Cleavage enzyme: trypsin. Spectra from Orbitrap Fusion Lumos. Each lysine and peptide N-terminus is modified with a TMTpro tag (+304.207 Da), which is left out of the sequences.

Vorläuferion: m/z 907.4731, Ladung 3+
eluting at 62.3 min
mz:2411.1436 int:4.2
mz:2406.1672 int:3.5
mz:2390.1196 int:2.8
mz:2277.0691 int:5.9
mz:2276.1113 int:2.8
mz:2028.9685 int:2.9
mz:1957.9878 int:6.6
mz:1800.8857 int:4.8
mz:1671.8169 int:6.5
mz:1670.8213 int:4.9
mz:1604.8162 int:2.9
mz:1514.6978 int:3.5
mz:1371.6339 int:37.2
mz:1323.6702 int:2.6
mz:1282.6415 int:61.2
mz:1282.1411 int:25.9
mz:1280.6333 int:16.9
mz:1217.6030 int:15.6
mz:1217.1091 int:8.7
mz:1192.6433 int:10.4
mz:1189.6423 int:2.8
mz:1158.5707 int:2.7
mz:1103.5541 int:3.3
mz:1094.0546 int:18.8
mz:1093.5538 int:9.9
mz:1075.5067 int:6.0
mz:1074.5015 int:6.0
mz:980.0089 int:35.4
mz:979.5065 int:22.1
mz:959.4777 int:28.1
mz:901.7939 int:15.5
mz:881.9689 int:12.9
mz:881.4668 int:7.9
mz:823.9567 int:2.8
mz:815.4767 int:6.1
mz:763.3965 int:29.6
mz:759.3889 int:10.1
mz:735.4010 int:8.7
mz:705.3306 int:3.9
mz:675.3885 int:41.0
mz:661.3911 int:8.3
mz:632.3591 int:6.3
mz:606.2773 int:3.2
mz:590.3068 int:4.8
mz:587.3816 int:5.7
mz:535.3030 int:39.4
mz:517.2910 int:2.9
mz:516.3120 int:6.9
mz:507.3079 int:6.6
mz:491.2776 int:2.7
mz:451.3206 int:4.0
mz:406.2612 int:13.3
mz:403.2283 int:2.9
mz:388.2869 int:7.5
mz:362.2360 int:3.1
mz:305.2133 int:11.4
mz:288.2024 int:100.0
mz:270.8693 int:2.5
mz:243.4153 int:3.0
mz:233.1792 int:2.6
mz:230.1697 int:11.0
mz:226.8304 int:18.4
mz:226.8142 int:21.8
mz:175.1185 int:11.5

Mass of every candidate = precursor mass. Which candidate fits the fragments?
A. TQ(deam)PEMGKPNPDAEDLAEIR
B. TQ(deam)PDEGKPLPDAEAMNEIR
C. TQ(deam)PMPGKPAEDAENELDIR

Option: C; peptide: TQ(deam)PMPGKPAEDAENELDIR. For the b and y ions, the match counts are 7 for A, 7 for B and 17 for C.

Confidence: near certain
Annotated peaks: 288.2024 [y2], 675.3885 [b7²⁺], 535.3030 [b2], 1371.6339 [y12], 980.0089 [y15²⁺ isotope], 763.3965 [b4], 959.4777 [y8], 979.5065 [y15²⁺], 1094.0546 [y17²⁺ isotope], 1217.6030 [b17²⁺ isotope], 901.7939 [precursor-NH3³⁺], 406.2612 [b1], 881.9689 [b11²⁺ isotope], 175.1185 [y1], 305.2133 [tag ion], 1093.5538 [y17²⁺], 735.4010 [a4], 1217.1091 [b17²⁺], 881.4668 [b11²⁺], 516.3120 [y4], 507.3079 [a2], 632.3591 [b3], 815.4767 [internal PMPGK], 1075.5067 [y9 isotope], 1074.5015 [y9], 587.3816 [internal PGK], 517.2910 [b2-H2O], 403.2283 [y3], 823.9567 [b10²⁺]